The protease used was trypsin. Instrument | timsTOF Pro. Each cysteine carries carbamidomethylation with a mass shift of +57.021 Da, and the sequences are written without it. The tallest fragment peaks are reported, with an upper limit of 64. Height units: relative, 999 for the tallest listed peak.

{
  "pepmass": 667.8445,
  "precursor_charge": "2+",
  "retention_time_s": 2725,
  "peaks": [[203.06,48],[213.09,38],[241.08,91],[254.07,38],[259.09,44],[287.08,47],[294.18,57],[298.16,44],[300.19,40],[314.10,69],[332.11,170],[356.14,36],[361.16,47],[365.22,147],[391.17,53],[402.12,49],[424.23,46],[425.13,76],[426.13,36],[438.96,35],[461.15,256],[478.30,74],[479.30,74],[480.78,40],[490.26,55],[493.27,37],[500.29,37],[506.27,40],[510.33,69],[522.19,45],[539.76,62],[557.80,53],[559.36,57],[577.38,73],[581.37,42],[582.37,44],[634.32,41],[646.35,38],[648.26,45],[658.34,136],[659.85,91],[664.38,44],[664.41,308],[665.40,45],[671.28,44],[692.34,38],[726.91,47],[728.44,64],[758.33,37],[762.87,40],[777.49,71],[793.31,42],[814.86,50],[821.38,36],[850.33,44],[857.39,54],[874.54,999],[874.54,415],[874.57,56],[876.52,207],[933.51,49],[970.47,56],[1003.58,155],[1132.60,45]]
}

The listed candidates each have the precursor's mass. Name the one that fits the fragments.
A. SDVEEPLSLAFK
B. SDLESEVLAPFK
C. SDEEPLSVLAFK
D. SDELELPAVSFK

C. The number of matched b and y ions is 6 for A, 2 for B, 15 for C and 4 for D.

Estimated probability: 99%
Ions assigned: 294.18: y2+; 365.22: y3+; 478.30: y4+; 577.38: y5+; 664.41: y6+; 777.49: y7+; 874.54: y8+; 1003.58: y9+; 1132.60: y10+; 332.11: b3+; 461.15: b4+; 671.28: b6+; 758.33: b7+; 857.39: b8+; 970.47: b9+; 557.80: y10-H2O++; 314.10: b3-H2O+; 241.08: internal-EE-H2O; 259.09: internal-EE; 300.19: internal-LSV; 356.14: internal-EEP; 510.33: internal-PLSVL; 581.37: internal-PLSVLA